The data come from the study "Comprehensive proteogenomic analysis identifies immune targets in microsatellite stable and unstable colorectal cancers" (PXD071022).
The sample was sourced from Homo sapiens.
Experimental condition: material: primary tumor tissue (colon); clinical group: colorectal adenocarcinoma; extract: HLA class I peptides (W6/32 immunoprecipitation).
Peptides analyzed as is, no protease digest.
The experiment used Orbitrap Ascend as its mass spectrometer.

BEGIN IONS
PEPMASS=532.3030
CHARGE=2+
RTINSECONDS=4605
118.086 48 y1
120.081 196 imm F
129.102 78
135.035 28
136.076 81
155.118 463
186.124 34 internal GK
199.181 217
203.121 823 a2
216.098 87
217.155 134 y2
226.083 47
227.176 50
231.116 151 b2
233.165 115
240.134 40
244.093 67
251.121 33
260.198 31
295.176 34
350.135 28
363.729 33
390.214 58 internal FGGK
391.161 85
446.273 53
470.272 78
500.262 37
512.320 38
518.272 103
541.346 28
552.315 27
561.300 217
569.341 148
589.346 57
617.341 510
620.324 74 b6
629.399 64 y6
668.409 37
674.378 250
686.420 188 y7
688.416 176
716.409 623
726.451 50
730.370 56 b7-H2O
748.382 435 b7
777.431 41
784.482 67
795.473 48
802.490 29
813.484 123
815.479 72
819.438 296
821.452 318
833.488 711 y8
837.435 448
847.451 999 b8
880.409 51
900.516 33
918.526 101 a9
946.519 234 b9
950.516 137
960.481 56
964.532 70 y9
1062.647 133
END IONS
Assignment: VMFGGKQVVV (near certain, 99%)
Elemental formula: C49H82N12O12S | Theoretical neutral mass: 1062.5896 Da | Precursor error: +1.7 ppm | From protein: S-adenosylhomocysteine hydrolase-like protein 1 (AHCYL1, O43865) | Location: 307-316 | Measured neutral mass: 1062.591 Da
Probable second peptide in the scan: NEFIDASRL [z=2] - b2 244.093, b3 391.161, y4 446.273, y5 561.300, y7 821.452